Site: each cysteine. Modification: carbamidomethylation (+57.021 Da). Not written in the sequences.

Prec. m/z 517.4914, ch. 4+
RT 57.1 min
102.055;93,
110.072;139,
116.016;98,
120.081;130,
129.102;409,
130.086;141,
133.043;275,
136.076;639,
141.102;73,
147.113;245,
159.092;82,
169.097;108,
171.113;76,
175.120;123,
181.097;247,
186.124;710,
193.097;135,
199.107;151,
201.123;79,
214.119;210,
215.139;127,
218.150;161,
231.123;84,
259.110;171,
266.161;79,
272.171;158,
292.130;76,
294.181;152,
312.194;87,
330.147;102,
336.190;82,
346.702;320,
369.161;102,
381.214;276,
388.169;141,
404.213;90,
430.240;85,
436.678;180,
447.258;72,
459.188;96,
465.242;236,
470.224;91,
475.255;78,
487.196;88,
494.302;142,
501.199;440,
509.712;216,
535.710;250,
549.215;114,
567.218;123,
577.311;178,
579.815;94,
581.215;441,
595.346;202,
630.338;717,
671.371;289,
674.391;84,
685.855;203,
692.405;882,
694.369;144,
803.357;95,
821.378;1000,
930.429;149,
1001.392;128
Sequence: KHNNCM[+15.9949]AECLTPTIYAK (99%)
Chemical formula: C86H139N25O28S3 | Calculated mass: 2065.9384 Da | Explained intensity: 35% | Backbone bonds with an ion: 10 of 16 | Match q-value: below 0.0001 | Source protein: Creatine kinase S-type, mitochondrial (Ckmt2, Q6P8J7) | Species: Mus musculus | Precursor neutral mass: 2065.936 Da
Labelled peaks: {"102.055": "immonium E", "110.072": "immonium H", "129.102": "y1-H2O", "130.086": "y1-NH3", "133.043": "immonium C(cam)", "136.076": "immonium Y", "147.113": "y1", "201.123": "y2-NH3", "218.150": "y2", "266.161": "b2", "346.702": "y6^2+", "381.214": "y3", "436.678": "b7^2+", "459.188": "b11^3+", "475.255": "internal PTIY", "494.302": "y4", "501.199": "b8^2+", "581.215": "b9^2+", "595.346": "y5", "674.391": "y6-H2O", "1001.392": "b8"}

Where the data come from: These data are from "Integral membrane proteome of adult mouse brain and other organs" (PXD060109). The sample was obtained from Mus musculus. Recorded for this sample: genotype: wild type; material: skeletal muscle; extract: integral membrane fraction (carbonate-extracted); time: adult. Enzyme used for proteolysis: trypsin.